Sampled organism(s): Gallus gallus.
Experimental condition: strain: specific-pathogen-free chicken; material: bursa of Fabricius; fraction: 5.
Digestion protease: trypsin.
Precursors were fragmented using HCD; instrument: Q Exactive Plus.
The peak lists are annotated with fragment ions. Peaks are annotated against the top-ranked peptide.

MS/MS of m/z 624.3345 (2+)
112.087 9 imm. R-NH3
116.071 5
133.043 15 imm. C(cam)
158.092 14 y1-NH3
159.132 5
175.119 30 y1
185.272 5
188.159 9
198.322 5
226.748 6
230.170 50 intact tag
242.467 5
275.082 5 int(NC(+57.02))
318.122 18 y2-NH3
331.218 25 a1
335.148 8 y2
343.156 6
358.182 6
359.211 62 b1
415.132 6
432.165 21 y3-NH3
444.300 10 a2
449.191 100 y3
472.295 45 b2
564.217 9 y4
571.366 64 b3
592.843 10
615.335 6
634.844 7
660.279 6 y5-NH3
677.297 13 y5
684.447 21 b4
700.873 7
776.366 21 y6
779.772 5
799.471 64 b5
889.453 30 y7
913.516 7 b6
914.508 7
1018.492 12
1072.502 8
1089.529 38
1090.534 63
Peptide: (+229.16)-ELVLDNC(+57.02)R, firm
Elemental formula: C49[13C]4H91N14[15N]O17S; Cleavages seen: 7 of 7; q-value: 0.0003; Stretches of unproven order: none